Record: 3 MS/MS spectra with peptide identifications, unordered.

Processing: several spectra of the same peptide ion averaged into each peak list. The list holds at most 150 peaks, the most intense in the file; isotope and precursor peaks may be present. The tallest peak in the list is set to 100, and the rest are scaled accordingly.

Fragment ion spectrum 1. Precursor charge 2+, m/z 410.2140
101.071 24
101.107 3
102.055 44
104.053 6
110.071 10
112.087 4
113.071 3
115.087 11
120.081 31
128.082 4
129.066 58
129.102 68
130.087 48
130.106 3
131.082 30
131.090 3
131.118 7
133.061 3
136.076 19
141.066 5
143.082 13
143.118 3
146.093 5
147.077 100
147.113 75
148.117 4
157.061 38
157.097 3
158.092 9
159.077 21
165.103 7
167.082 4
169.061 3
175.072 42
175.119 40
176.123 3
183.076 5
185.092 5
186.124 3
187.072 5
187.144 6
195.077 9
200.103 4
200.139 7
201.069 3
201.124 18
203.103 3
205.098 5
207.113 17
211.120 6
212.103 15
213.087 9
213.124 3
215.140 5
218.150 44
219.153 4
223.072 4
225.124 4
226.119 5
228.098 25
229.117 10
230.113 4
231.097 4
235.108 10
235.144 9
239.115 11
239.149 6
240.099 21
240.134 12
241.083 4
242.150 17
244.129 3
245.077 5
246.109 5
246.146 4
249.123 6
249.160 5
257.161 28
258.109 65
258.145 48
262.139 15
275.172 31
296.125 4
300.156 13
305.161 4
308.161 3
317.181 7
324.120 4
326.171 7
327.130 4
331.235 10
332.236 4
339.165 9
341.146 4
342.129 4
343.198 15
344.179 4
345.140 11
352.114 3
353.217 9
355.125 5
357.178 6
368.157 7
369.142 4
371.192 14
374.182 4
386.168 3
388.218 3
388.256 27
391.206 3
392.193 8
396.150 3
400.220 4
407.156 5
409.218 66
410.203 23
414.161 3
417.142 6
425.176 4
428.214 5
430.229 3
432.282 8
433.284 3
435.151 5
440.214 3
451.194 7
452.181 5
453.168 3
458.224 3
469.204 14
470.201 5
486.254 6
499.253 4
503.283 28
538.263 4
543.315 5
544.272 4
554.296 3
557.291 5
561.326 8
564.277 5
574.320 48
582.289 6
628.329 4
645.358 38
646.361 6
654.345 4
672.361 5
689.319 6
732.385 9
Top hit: SSAADLQK (99%)
Monoisotopic mass: 818.4134 Da
Organism: Escherichia coli
Peak identities: immonium Q 101.071, immonium K 101.107, y1-18 129.102, y1-17 130.087, y1-18 M+1 130.106, y1-17 M+1 131.090, a2 147.077, y1 147.113, y1 M+1 148.117, b2-18 157.061, b2 175.072, internal SAA-18 212.103, b3-18 228.098, internal SAA 230.113, b3 246.109, y2-18 257.161, internal AAD 258.109, y2-17 258.145, y2 275.172, internal ADL 300.156, internal SAAD 345.140, internal DLQ 357.178, internal AADL 371.192, y3 388.256, b5-18 414.161, internal ADLQ 428.214, y4-17 486.254, y4 503.283, y5-17 557.291, y5 574.320, y6-17 628.329, y6 645.358, y6 M+1 646.361, y7 732.385

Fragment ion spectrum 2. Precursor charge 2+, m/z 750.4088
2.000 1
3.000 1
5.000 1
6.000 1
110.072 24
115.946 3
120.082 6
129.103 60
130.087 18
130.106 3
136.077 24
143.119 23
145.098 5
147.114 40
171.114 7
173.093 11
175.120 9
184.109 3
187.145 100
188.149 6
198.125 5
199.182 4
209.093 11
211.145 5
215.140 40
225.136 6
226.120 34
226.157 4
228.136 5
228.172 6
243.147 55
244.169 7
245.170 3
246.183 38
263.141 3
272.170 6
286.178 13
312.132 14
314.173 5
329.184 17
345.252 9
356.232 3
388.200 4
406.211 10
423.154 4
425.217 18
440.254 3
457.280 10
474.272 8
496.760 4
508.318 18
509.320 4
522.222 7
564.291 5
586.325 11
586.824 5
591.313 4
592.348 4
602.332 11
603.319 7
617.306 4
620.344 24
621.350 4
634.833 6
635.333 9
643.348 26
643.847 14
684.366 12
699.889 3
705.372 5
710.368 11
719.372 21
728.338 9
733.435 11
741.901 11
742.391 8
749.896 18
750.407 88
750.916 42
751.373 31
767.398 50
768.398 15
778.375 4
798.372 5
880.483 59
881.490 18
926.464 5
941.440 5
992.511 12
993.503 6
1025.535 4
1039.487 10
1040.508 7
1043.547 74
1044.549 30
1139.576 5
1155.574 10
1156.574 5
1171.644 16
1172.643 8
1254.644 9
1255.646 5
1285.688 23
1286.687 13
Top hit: TINKYLGSDYVVK (99%)
Monoisotopic mass: 1498.8031 Da
Organism: Escherichia coli
Peak identities: y1-18 129.103, y1-17 130.087, y1-18 M+1 130.106, immonium Y 136.077, internal LG-28 143.119, y1 147.114, internal LG 171.114, a2 187.145, a2 M+1 188.149, b2 215.140, internal IN 228.136, y2-18 228.172, internal NK 243.147, y2 246.183, internal YV 263.141, b3 329.184, y3 345.252, internal INK 356.232, internal NKY 406.211, internal GSDY 423.154, b4-17 440.254, b4 457.280, b9^2 496.760, y4 508.318, y4 M+1 509.320, y10^2 586.325, y10^2 M+1 586.824, a5 592.348, b5-18 602.332, b5-17 603.319, b5 620.344, b5 M+1 621.350, y11-17^2 634.833, y11-17^2 M+1 635.333, y11^2 643.348, y11^2 M+1 643.847, y12^2 699.889, b6 733.435, p-17^2 741.901, p-17^2 M+1 742.391, p^2 750.407, p^2 M+1 750.916, y7 767.398, y7 M+1 768.398, y8 880.483, y8 M+1 881.490, b9 992.511, b9 M+1 993.503, y9-18 1025.535, y9 1043.547, y9 M+1 1044.549, b10 1155.574, b10 M+1 1156.574, y10 1171.644, y10 M+1 1172.643, b11 1254.644, b11 M+1 1255.646, y11 1285.688, y11 M+1 1286.687

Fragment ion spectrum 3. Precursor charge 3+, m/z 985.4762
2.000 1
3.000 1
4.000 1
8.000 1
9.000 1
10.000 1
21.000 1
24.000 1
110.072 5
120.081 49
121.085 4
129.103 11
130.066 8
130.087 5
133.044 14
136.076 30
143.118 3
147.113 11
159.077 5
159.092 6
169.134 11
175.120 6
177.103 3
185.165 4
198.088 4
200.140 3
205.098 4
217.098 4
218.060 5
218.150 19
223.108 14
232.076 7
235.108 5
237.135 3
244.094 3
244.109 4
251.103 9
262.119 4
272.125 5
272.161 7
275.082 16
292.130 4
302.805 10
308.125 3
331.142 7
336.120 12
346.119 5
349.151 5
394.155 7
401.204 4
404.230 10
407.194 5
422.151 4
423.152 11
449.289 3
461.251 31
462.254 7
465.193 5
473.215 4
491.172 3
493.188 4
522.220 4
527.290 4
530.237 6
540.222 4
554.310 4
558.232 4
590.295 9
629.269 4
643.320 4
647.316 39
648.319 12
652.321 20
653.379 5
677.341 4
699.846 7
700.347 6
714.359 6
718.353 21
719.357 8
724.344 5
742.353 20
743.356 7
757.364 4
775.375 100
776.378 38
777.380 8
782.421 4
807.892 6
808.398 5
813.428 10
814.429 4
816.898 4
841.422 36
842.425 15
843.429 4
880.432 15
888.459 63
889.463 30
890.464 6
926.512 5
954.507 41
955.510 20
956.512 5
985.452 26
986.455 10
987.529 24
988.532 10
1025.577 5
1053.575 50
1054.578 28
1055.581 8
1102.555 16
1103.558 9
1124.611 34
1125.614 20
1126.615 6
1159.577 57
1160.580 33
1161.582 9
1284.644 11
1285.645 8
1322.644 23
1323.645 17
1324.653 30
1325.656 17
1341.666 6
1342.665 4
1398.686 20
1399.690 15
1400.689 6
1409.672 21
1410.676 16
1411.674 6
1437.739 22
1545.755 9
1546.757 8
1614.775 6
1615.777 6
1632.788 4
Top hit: TGLEGFHVLVAC[Carbamidomethyl]GGFSYGDVLGAGEGWAK (99%)
Monoisotopic mass: 2953.4069 Da
Peak identities: immonium H 110.072, immonium F 120.081, immonium F M+1 121.085, y1-18 129.103, y1-17 130.087, immonium C(cam) 133.044, immonium Y 136.076, y1 147.113, b2 159.077, immonium W 159.092, internal GF-28 177.103, y2-18 200.140, internal GF 205.098, internal FS-18 217.098, internal C[Carbamidomethyl]G 218.060, y2 218.150, internal SY-28 223.108, internal AC[Carbamidomethyl] 232.076, internal FS 235.108, internal HV 237.135, internal GEG 244.094, internal GW 244.109, internal SY 251.103, internal GGF 262.119, internal GDV 272.125, b3 272.161, internal C[Carbamidomethyl]GG 275.082, internal GFS 292.130, internal SYG 308.125, internal VAC[Carbamidomethyl] 331.142, internal YGD 336.120, internal AC[Carbamidomethyl]GG 346.119, internal GGFS 349.151, b4 401.204, y3 404.230, internal C[Carbamidomethyl]GGF 422.151, internal SYGD 423.152, internal HVLV 449.289, y4 461.251, y4 M+1 462.254, b10^2 527.290, y5 590.295, y6 647.316, y6 M+1 648.319, b14^2 699.846, b14^2 M+1 700.347, a7 714.359, y7 718.353, y7 M+1 719.357, b7-18 724.344, b7 742.353, b7 M+1 743.356, y8-18 757.364, y8 775.375, y8 M+1 776.378, y8 M+2 777.380, b16-18^2 807.892, b16-18^2 M+1 808.398, a8 813.428, a8 M+1 814.429, b16^2 816.898, b8 841.422, b8 M+1 842.425, b8 M+2 843.429, y9 888.459, y9 M+1 889.463, y9 M+2 890.464, a9 926.512, b9 954.507, b9 M+1 955.510, b9 M+2 956.512, y10 987.529, y10 M+1 988.532, a10 1025.577, b10 1053.575, b10 M+1 1054.578, b10 M+2 1055.581, y11 1102.555, y11 M+1 1103.558, b11 1124.611, b11 M+1 1125.614, b11 M+2 1126.615, y12 1159.577, y12 M+1 1160.580, y12 M+2 1161.582, b12 1284.644, b12 M+1 1285.645, y13 1322.644, y13 M+1 1323.645, b13 1341.666, b13 M+1 1342.665, b14 1398.686, b14 M+1 1399.690, b14 M+2 1400.689, y14 1409.672, y14 M+1 1410.676, y14 M+2 1411.674, b15 1545.755, b15 M+1 1546.757, b16-18 1614.775, b16-18 M+1 1615.777, b16 1632.788

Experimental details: Taxon: Escherichia coli. Method used for fragmentation: HCD.